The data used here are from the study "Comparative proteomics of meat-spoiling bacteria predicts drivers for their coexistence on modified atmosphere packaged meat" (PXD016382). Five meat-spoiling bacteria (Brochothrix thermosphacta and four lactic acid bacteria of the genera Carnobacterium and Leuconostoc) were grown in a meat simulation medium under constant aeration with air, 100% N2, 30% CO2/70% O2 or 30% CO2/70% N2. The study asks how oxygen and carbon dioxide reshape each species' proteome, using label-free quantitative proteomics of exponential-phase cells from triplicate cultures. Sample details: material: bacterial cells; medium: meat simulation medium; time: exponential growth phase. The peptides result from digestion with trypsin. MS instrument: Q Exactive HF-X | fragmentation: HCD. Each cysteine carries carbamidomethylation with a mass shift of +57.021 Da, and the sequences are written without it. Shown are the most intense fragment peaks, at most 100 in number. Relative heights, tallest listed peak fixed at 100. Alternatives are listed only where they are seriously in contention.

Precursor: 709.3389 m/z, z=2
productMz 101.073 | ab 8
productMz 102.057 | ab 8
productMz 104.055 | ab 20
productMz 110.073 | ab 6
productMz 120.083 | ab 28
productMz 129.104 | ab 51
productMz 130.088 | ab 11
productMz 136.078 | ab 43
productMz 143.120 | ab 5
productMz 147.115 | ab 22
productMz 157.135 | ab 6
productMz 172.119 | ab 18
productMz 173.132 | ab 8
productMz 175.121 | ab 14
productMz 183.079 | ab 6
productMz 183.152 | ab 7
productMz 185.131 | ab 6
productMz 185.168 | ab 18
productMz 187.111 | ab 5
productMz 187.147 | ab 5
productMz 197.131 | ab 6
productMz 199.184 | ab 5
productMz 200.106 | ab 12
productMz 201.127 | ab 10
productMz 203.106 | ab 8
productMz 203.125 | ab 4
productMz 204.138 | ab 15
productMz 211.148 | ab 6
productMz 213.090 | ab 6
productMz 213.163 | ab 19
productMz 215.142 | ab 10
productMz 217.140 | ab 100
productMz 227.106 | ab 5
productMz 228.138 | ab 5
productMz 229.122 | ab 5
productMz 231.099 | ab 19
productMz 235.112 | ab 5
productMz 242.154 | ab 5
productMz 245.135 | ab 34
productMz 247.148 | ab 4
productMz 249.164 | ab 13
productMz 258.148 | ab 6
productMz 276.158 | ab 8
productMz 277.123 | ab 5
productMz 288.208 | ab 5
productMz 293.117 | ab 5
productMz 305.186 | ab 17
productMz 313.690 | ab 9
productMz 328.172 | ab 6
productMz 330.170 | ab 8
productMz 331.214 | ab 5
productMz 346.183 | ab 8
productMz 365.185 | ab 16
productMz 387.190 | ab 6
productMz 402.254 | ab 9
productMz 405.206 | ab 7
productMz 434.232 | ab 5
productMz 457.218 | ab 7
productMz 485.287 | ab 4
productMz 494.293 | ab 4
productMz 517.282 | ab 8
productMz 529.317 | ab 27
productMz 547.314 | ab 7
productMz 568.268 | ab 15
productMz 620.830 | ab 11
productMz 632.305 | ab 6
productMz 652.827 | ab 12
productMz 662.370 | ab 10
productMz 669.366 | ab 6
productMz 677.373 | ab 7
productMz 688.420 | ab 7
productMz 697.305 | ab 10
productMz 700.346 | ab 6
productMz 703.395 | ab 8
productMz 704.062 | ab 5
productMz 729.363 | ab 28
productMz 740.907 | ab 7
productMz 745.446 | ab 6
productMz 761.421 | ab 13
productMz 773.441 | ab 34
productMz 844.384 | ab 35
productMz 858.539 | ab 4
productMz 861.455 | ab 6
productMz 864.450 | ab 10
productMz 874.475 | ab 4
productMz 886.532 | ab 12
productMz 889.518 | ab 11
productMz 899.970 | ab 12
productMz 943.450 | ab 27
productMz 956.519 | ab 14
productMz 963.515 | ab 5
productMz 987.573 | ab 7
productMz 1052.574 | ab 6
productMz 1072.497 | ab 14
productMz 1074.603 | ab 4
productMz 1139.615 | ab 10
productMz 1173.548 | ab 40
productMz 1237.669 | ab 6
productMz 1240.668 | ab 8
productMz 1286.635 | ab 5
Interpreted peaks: 147.115 is y1; 276.158 is y2; 405.206 is y3; 568.268 is y4; 697.305 is y5; 844.384 is y6; 943.450 is y7; 1072.497 is y8; 1173.548 is y9; 1286.635 is y10; 245.135 is b2; 346.183 is b3; 129.104 is y1-H2O; 130.088 is y1-NH3; 258.148 is y2-H2O; 387.190 is y3-H2O; 328.172 is b3-H2O; 457.218 is b4-H2O; 217.140 is a2; 330.170 is int. TEV; 102.057 is imm(E); 104.055 is imm(M); 120.083 is imm(F); 136.078 is imm(Y)
Best hit: MLTEVFEYEEK
ID confidence: 99%
Mods: none
Theoretical neutral mass: 1416.6483 Da
Explained intensity: 43%
Backbone bonds with an ion: 10 of 10
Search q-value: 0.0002
Precursor neutral mass: 1416.663 Da
Order taken from the database: none